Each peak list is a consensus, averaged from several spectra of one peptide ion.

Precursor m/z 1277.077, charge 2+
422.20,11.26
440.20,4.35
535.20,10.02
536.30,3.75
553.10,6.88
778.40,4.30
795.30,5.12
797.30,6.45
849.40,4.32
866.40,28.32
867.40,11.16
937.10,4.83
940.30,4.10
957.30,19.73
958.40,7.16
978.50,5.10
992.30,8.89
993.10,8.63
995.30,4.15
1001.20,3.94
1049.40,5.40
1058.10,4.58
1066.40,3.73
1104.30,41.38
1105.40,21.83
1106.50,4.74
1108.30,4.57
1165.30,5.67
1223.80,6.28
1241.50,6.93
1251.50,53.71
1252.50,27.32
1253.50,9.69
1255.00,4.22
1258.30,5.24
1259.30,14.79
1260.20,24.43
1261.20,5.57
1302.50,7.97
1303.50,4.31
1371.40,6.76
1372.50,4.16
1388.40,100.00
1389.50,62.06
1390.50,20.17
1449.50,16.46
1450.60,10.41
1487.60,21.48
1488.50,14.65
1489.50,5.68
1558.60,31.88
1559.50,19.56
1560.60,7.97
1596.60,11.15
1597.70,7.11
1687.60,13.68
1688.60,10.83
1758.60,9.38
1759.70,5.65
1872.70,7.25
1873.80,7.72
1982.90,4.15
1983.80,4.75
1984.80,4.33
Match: Q[Gln->pyro-Glu]LNTIQNAEAVHFFC[Carbamidomethyl]NYEESR (confidence 0.99)
Mods: cyclisation to pyroglutamate on Q1 and carbamidomethylation on C15
Chemical formula: C111H161N31O37S
Matched intensity: 80%
Protein: 4-aminobutyrate aminotransferase, mitochondrial (Abat, P50554)
Residues: 61-81
Species: Rattus norvegicus
Fragment matches: [(422.20, "b4-H2O"), (440.20, "b4"), (535.20, "b5-H2O"), (553.10, "b5"), (778.40, "b7-NH3"), (795.30, "b7"), (797.30, "y6"), (849.40, "b8-NH3"), (866.40, "b8"), (867.40, "b8 iso1"), (937.10, "y15++"), (940.30, "y7-NH3"), (957.30, "y7"), (958.40, "y7 iso1"), (978.50, "b9-NH3"), (995.30, "b9"), (1049.40, "b10-NH3"), (1066.40, "b10"), (1104.30, "y8"), (1105.40, "y8 iso1"), (1251.50, "y9"), (1252.50, "y9 iso1"), (1302.50, "b12"), (1303.50, "b12 iso1"), (1371.40, "y10-NH3"), (1372.50, "y10-NH3 iso1"), (1388.40, "y10"), (1389.50, "y10 iso1"), (1449.50, "b13"), (1450.60, "b13 iso1"), (1487.60, "y11"), (1488.50, "y11 iso1"), (1558.60, "y12"), (1559.50, "y12 iso1"), (1596.60, "b14"), (1597.70, "b14 iso1"), (1687.60, "y13"), (1688.60, "y13 iso1"), (1758.60, "y14"), (1759.70, "y14 iso1"), (1872.70, "y15"), (1873.80, "y15 iso1"), (1982.90, "y16-H2O")]

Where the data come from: The analysed material came from Rattus norvegicus. Dissociation method: CID. Fragment m/z values are accurate only to about 0.5.